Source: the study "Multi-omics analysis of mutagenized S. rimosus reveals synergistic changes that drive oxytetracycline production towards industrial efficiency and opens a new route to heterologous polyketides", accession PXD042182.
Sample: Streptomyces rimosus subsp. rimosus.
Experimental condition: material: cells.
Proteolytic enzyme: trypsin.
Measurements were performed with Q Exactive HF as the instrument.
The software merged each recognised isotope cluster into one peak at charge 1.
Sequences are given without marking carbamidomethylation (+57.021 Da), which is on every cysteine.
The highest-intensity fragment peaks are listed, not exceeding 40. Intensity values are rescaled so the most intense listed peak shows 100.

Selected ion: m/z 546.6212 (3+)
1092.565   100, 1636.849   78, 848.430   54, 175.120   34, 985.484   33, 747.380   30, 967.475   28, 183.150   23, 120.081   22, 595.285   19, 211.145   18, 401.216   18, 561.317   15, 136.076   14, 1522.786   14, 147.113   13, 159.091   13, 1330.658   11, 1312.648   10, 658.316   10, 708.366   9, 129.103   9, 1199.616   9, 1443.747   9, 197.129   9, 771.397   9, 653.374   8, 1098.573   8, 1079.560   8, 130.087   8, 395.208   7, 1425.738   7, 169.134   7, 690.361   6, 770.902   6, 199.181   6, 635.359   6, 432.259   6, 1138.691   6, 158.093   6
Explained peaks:
175.120 → y1 +R
401.216 → y3 +PE
658.316 → y6 +AAD
771.397 → y7 +I
985.484 → y9 +DV
653.374 → b8
967.475 → y9-H2O
635.359 → b8-H2O
158.093 → a3
Shortlist: {"GAGPVSLADVIAADPER": "90%"}
PTMs: none
Formula: C70H116N20O25
Bonds covered: 5 of 16
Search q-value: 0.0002
Source protein: mannose-6-phosphate isomerase (manA, A0ABY3Z648)
Position in protein: 50-66
Taxon: Streptomyces rimosus
Order not fixed by the main ion series: G1-A8, D9-V10, A12-D14, P15-E16